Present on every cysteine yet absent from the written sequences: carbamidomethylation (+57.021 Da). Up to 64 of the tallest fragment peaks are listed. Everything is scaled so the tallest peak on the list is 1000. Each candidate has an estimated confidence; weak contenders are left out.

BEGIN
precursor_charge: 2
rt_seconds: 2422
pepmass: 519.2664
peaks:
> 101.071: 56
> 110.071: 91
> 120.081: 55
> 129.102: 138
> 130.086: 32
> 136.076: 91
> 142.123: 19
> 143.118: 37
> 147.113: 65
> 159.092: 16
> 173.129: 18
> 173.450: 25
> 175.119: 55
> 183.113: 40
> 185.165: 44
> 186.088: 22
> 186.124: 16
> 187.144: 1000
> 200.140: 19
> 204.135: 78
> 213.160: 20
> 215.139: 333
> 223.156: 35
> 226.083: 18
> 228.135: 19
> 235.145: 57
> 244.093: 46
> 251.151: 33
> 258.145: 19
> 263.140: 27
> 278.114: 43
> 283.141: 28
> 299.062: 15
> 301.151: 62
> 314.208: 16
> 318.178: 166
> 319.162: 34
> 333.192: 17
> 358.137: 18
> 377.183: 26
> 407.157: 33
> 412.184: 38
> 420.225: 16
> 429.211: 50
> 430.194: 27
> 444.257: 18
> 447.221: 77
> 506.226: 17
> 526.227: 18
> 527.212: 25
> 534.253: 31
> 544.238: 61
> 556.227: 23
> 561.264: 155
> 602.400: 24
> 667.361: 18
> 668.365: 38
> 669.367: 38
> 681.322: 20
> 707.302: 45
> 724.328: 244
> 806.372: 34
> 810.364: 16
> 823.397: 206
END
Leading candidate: TLVYNENGK
Estimated confidence: confident
Other contenders: -
Modifications: none | Theoretical neutral mass: 1036.5189 Da | Error: -0.7 ppm | Intensity explained: 77% | Bond coverage: 7 of 8 | Protein: MORN repeat protein (HMPREF0397_1518, D5RE83) | Protein positions: 75-83 | Taxon: Fusobacterium nucleatum | Measured neutral mass: 1036.518 Da
Explained peaks: 187.144 is a2; 215.139 is b2; 724.328 is y6; 823.397 is y7; 318.178 is y3; 561.264 is y5; 129.102 is y1-H2O; 136.076 is immonium Y; 204.135 is y2; 447.221 is y4; 147.113 is y1; 301.151 is y3-NH3; 544.238 is y5-NH3; 235.145 is int(VY-CO); 429.211 is y4-H2O; 244.093 is int(NE); 707.302 is y6-NH3; 185.165 is int(LV-CO); 278.114 is int(YN); 806.372 is y7-NH3; 407.157 is int(YNE); 130.086 is y1-NH3; 430.194 is y4-NH3; 263.140 is int(VY); 377.183 is int(VYN); 213.160 is int(LV); 358.137 is int(NEN); 226.083 is int(NE-H2O); 506.226 is int(VYNE); 314.208 is b3; 186.124 is y2-H2O

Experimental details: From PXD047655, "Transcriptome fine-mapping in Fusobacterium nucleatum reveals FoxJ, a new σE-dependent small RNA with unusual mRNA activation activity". Material from Fusobacterium nucleatum subsp. nucleatum ATCC 23726 was analysed. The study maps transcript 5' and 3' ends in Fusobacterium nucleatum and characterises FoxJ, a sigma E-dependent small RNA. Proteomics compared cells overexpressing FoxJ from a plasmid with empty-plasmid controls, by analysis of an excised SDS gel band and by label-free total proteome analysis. Experimental condition: strain: ATCC 23726; material: cells; genome: NZ_CP028109.1. Digested with trypsin. Recorded with HCD fragmentation (instrument: Orbitrap Fusion).